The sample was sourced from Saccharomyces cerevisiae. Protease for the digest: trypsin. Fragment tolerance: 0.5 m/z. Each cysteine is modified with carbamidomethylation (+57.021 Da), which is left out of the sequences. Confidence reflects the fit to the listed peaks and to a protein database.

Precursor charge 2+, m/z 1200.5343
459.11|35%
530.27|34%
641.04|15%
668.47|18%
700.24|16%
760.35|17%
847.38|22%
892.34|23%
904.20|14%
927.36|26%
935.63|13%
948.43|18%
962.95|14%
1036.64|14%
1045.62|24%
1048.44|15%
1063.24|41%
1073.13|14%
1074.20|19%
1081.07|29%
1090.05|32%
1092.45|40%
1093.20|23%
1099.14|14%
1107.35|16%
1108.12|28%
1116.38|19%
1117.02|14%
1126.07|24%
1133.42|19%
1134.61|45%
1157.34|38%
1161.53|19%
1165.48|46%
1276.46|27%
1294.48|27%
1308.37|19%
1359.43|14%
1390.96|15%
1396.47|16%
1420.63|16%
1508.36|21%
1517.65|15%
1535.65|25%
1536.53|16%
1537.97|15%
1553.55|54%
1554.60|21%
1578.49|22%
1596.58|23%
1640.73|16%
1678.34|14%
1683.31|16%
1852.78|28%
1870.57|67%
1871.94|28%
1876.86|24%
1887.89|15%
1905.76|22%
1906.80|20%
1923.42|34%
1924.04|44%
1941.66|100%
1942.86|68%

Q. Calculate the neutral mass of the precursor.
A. Subtract 1.00728 from the m/z and multiply the result by 2: 2399.054 Da.

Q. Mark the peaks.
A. 459.11 = y5, 530.27 = y6, 760.35 = y8, 847.38 = y9, 948.43 = y10, 1308.37 = y14, 1508.36 = y16, 892.34 = b8, 1092.45 = b10, 1294.48 = b12, 1553.55 = b15, 1640.73 = b16, 1870.57 = b18, 1941.66 = b19, 1099.14 = b22(2+), 1134.61 = b23(2+), 1578.49 = y17-NH3, 700.24 = b6-H2O, 1074.20 = b10-H2O, 1276.46 = b12-H2O, 1535.65 = b15-H2O, 1852.78 = b18-H2O, 1165.48 = a11, 1554.60 = b15 M+1

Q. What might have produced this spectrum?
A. EKETTESSAETTTGTSTEAPSAAN
Certainty: 99%

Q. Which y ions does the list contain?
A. y5, y6, y8, y9, y10, y14 and y16.